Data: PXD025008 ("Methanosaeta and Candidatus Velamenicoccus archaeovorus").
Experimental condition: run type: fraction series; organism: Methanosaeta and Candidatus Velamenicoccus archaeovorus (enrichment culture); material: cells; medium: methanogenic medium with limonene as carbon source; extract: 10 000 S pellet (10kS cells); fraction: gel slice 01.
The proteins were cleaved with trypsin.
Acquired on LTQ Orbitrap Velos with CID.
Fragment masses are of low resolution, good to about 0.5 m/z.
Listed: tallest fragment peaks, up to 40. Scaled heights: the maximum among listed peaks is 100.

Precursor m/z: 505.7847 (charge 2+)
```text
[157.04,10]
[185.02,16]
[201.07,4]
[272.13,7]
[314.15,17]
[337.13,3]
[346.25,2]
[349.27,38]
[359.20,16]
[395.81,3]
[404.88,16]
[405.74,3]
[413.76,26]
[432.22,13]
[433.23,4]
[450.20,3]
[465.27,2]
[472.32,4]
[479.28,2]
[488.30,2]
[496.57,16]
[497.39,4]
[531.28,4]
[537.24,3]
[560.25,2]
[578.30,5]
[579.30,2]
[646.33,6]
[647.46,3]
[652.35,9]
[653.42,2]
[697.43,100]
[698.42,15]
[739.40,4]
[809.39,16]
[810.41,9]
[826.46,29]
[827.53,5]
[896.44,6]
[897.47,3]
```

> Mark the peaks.
- y2, 272.13
- y3, 359.20
- y4, 472.32
- y6, 697.43
- y6^2, 349.27
- y7, 826.46
- y7^2, 413.76
- b2, 185.02
- b3, 314.15
- b6, 652.35
- b7, 739.40
- y7-NH3, 809.39
- y7-H2O^2, 404.88
- a2 or y1-H2O, 157.04
- prec-H2O^2, 496.57
- b6 isotope, 653.42
- y6 isotope, 698.42
- y7-NH3 isotope, 810.41
- y7 isotope, 827.53

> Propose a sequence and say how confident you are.
AIEPQLSPR
P(correct): 99%

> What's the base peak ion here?
Peak m/z 697.43 -> y6: the last 6 residues (PQLSPR), charge 1+.

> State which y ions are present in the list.
y2, y3, y4, y6 and y7.

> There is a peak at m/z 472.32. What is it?
The ion observed at m/z 472.32 is y4. It represents the last 4 residues (LSPR), charge 1+.

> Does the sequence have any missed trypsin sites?
The peptide contains none.